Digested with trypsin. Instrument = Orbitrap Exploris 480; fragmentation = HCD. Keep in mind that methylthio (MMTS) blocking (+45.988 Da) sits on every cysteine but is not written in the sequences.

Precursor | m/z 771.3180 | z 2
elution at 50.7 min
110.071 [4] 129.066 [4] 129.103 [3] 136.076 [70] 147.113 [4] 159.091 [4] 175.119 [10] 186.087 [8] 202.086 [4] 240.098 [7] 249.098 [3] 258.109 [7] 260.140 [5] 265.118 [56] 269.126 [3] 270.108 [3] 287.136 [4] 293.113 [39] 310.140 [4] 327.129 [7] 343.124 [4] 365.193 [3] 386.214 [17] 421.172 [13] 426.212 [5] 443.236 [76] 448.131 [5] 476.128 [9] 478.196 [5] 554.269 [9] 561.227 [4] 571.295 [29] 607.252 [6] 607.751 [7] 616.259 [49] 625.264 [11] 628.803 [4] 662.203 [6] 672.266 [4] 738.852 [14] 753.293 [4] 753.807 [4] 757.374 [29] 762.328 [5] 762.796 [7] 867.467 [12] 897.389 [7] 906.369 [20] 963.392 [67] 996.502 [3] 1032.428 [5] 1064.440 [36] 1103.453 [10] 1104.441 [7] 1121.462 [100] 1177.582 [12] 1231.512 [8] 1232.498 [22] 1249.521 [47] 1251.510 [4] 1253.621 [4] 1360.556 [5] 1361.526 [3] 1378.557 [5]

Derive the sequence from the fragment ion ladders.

The neutral mass is 1540.621 Da for the 2+ precursor at m/z 771.3180.

From a start of water plus a proton (19.018), the y ions read from the C-terminal end:
y1 175.119: +156.101 = R
y3 386.214: +211.095 = a gap that may be N + P (this step gives no order)
y4 443.236: +57.022 = G
y5 571.295: +128.059 = Q
y6 757.374: +186.079 = W
y7 906.369: +148.995 = C(+45.99)
y8 963.392: +57.023 = G
y9 1064.440: +101.048 = T
y10 1121.462: +57.022 = G
y11 1249.521: +128.059 = Q
y12 1378.557: +129.036 = E
Last y -> MH+ (whole peptide): 163.07 = Y

The b series goes from the N-terminus, and its starting value is a proton (1.007):
b2 293.113: +292.106 = a gap that may be E + Y (this step gives no order)
b3 421.172: +128.059 = Q
b4 478.196: +57.024 = G

Result: YEQGTGCWQG<211.095>R, incomplete where a mass is shown.

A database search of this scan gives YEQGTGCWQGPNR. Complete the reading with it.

PN weighs 211.096, for the gap of 211.095.
Calculated mass 1540.619 Da; observed 1540.621 Da.

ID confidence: confident
Ions assigned: 136.076 imm. Y, 159.091 imm. W, 175.119 y1, 186.087 int. QG, 240.098 int. EQ-H2O, 258.109 int. EQ, 265.118 a2, 269.126 int. GPN, 287.136 int. QGT, 293.113 b2, 386.214 y3, 421.172 b3, 426.212 y4-NH3, 443.236 y4, 478.196 b4, 554.269 y5-NH3, 571.295 y5, 616.259 y11-H2O^2, 625.264 y11^2, 757.374 y6, 762.796 p-NH3^2, 906.369 y7, 963.392 y8, 1064.440 y9, 1103.453 y10-H2O, 1104.441 y10-NH3, 1121.462 y10, 1231.512 y11-H2O, 1232.498 y11-NH3, 1249.521 y11, 1360.556 y12-H2O, 1361.526 y12-NH3, 1378.557 y12